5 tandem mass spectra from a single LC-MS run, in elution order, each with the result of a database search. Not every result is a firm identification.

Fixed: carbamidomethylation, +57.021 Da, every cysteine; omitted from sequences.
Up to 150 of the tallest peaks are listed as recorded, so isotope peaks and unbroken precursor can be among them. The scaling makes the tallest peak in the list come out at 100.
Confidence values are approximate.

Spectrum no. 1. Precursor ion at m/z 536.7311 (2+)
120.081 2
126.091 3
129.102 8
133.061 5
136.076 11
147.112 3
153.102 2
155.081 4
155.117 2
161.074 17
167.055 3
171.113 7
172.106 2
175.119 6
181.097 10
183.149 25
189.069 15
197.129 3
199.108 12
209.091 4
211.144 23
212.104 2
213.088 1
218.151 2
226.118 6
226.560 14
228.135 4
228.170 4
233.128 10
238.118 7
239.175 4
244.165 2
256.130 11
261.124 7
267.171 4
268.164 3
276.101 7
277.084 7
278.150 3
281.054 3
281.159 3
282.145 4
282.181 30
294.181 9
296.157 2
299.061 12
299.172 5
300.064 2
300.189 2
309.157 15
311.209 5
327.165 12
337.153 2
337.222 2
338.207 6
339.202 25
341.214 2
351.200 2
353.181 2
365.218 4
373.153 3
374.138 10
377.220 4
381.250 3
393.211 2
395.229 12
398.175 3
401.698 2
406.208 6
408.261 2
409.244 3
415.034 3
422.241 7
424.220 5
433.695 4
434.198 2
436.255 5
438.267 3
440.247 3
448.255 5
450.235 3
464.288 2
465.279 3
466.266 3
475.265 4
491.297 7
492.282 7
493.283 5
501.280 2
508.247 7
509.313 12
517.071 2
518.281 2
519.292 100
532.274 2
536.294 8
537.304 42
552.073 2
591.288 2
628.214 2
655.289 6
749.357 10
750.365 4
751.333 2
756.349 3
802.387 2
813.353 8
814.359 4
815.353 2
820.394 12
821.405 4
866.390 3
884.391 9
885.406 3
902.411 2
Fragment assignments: 120.081 imm. F, 161.074 a2, 175.119 y1, 189.069 b2, 398.175 y7-18(2+), 433.695 y8-18(2+), 434.198 y8-18(2+) M+1, 508.247 y4, 591.288 y5-64, 655.289 y5, 749.357 y7-64, 750.365 y7-64 M+1, 813.353 y7, 814.359 y7 M+1, 820.394 y8-64, 821.405 y8-64 M+1, 866.390 y8-18, 884.391 y8
Possible peptides:
1. GMAGTM[+15.9949]GFER | 0.90
Modifications: oxidation on M6; Protein match: Chemotaxis protein CheA (Ferpe_0477, H9UAS3)

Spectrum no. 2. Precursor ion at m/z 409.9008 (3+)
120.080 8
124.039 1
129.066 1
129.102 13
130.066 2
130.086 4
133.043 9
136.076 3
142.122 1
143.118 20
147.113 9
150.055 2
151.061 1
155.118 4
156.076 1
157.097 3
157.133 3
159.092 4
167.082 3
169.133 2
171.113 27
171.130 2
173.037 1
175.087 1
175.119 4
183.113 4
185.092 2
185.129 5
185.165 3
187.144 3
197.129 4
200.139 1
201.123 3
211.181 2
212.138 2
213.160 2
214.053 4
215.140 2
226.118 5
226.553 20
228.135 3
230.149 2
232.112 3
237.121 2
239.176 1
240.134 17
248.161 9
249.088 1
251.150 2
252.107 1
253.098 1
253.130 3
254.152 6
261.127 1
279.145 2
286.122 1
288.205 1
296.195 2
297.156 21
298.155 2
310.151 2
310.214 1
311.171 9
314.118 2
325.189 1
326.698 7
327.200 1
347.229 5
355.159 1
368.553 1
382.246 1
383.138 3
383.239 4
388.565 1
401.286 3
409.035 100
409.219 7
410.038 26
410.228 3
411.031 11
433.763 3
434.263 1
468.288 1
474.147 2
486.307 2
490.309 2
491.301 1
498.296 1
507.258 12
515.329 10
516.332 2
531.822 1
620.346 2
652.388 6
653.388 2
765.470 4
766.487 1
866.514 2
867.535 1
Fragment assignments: 175.119 y1, 185.092 b2-64, 249.088 b2, 288.205 y2, 326.698 y5(2+), 327.200 y5(2+) M+1, 383.239 y6(2+), 388.565 prec-64(3+), 401.286 y3, 433.763 y7(2+), 434.263 y7(2+) M+1, 490.309 y8(2+), 498.296 y4-17, 515.329 y4, 516.332 y4 M+1, 652.388 y5, 653.388 y5 M+1, 765.470 y6, 866.514 y7
Possible peptides:
1. TM[+15.9949]LTLHNLIR | 0.90
Modifications: oxidation on M2; Protein match: Phosphoenolpyruvate carboxykinase (Ferpe_0968, H9UC35)

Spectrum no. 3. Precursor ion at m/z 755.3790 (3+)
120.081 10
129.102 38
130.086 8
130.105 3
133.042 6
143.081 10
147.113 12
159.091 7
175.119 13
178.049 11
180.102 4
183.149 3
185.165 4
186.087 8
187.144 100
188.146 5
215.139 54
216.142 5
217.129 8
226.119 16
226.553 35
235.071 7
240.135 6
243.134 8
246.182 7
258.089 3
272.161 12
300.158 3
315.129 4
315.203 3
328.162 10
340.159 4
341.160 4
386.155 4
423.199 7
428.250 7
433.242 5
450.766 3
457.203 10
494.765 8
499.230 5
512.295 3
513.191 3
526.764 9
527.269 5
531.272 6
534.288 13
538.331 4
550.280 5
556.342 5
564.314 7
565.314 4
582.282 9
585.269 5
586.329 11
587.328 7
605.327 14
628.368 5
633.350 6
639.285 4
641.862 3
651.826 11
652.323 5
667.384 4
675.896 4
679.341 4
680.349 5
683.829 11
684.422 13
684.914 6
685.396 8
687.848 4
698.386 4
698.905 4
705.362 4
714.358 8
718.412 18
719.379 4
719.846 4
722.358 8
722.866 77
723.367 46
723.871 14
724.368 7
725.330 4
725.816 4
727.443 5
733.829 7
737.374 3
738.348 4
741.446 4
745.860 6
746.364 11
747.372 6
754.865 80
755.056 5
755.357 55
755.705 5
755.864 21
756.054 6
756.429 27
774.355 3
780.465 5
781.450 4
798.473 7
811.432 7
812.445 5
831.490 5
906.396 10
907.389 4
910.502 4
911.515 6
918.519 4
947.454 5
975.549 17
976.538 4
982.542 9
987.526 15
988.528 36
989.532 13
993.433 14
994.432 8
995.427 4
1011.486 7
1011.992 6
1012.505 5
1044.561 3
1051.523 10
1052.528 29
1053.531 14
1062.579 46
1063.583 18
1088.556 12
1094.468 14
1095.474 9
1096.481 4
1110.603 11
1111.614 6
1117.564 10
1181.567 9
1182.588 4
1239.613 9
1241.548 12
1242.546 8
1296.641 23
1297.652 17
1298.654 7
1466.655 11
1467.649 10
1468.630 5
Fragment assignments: 120.081 imm. F, 129.102 y1-18, 130.086 y1-17, 130.105 y1-18 M+1, 133.042 imm. C(cam), 147.113 y1, 159.091 imm. W, 215.139 a2, 216.142 a2 M+1, 243.134 b2, 246.182 y2, 341.160 int(PGW), 428.250 b4, 512.295 b9(2+), 586.329 y5, 587.328 y5 M+1, 667.384 b6-18, 685.396 b6, 725.330 y12-17(2+), 733.829 y12(2+), 746.364 y6, 747.372 y6 M+1, 780.465 b7-18, 781.450 b7-17, 798.473 b7, 906.396 y7, 947.454 y16(2+), 993.433 y8, 994.432 y8 M+1, 995.427 y8 M+2, 1011.486 y17(2+), 1011.992 y17(2+) M+1, 1094.468 y9, 1095.474 y9 M+1, 1096.481 y9 M+2, 1241.548 y10, 1242.546 y10 M+1, 1466.655 y12, 1467.649 y12 M+1
Possible peptides:
1. LEKGEKLPQFTSCCPGWVK | 0.99
Modifications: only the fixed ones; Protein match: Hydrogenase, Fe-only (Ferpe_0862, H9UBT3)

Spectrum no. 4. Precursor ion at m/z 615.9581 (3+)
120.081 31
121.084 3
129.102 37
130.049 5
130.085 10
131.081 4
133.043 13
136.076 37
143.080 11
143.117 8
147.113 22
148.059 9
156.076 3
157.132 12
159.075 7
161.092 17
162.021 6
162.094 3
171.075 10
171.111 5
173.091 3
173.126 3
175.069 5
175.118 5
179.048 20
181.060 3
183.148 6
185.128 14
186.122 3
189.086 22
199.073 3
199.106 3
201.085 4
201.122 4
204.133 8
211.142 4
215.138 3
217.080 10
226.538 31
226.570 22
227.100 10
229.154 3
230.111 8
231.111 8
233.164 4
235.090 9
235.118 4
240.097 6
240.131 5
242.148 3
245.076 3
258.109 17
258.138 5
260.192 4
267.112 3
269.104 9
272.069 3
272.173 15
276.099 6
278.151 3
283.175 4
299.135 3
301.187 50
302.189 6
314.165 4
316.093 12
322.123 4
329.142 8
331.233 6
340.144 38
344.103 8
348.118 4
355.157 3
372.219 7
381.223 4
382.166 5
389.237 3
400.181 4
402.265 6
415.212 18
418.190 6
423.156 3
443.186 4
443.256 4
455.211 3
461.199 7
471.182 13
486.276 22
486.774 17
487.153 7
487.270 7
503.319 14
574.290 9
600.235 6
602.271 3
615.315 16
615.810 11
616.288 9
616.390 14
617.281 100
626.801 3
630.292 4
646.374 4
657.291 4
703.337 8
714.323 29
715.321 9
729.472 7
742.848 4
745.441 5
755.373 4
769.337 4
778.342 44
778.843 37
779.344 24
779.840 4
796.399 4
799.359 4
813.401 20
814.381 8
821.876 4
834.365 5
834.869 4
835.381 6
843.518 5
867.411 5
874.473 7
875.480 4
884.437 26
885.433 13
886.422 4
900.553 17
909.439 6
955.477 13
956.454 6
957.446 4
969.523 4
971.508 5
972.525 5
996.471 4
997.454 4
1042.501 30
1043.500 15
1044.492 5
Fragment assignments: 129.102 y1-18, 130.085 y1-17, 136.076 imm. Y, 147.113 y1, 157.132 a2, 185.128 b2, 186.122 y2-18, 204.133 y2, 283.175 y3-18, 301.187 y3, 302.189 y3 M+1, 314.165 b3, 372.219 y4, 443.186 b4-18, 443.256 y5, 461.199 b4, 574.290 b5, 703.337 y7, 821.876 b14(2+), 834.365 y8, 997.454 y9
Possible peptides:
1. IAEM[+15.9949]IKM[+15.9949]YMEMAAPGK | 0.50
2. IAEM[+15.9949]IKMYM[+15.9949]EMAAPGK | 0.40
3. IAEMIKM[+15.9949]YM[+15.9949]EMAAPGK | 0.05
Same sequence; the site is what is uncertain.
Protein match: ABC-type dipeptide transport system, periplasmic component (Ferpe_0761, H9UBI5)

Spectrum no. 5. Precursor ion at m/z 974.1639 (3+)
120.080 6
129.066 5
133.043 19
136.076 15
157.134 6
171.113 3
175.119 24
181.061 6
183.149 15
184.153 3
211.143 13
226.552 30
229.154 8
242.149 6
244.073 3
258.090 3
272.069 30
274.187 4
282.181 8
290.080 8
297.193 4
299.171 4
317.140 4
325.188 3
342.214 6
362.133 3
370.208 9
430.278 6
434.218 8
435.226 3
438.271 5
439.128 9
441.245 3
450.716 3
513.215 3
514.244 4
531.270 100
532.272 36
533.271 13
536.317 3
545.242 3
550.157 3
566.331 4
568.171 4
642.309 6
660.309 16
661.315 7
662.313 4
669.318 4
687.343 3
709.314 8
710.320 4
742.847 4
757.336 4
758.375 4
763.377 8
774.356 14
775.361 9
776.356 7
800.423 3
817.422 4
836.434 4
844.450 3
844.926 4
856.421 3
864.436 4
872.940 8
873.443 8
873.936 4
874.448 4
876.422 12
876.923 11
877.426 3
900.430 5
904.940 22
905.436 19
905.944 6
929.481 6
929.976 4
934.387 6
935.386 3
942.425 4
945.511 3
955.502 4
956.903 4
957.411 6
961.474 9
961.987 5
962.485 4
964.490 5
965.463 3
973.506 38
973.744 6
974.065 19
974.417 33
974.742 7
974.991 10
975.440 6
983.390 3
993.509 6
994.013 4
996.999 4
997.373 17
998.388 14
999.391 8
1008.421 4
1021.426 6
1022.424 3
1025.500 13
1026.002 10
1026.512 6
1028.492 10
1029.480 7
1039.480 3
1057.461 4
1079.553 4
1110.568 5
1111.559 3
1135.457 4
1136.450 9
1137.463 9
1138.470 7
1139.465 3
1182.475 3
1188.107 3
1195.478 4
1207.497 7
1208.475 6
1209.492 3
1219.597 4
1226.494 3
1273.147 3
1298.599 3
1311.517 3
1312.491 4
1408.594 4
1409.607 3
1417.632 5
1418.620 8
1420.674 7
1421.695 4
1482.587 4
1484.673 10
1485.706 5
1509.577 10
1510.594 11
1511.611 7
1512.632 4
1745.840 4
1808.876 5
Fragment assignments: 157.134 a2, 175.119 y1, 242.149 b3, 299.171 int(IGAG), 325.188 int(IGPG), 342.214 y3-17, 370.208 b5, 430.278 y4, 450.716 y8(2+), 536.317 b7-18, 742.847 y15(2+), 758.375 b9, 763.377 y7, 836.434 y8-64, 872.940 y19-64(2+), 873.443 y19-64(2+) M+1, 876.422 y18(2+), 876.923 y18(2+) M+1, 877.426 y18(2+) M+2, 900.430 y8, 904.940 y19(2+), 905.436 y19(2+) M+1, 905.944 y19(2+) M+2, 929.481 y20-64(2+), 929.976 y20-64(2+) M+1, 961.474 y20(2+), 964.490 y10-64, 993.509 y22-64(2+), 994.013 y22-64(2+) M+1, 996.999 y21(2+), 1025.500 y22(2+), 1026.002 y22(2+) M+1, 1026.512 y22(2+) M+2, 1028.492 y10, 1079.553 b25(2+), 1110.568 y24(2+), 1219.597 y26(2+), 1298.599 y13, 1484.673 y15, 1808.876 y19
Possible peptides:
1. AIGAGLAM[+15.9949]GIGAIGPGIGEGNVGAHAM[+15.9949]DAIAR | 0.98
Modifications: oxidation on M8 and oxidation on M27; Protein match: ATP synthase subunit c (atpE, H9UB90)

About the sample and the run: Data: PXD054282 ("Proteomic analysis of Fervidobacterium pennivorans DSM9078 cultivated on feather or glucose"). The analysed material came from Fervidobacterium pennivorans DSM 9078. Recorded for this sample: strain: DSM 9078; genome: CP003260. The proteins had been digested by trypsin. Note that the instrument was Orbitrap Exploris 480.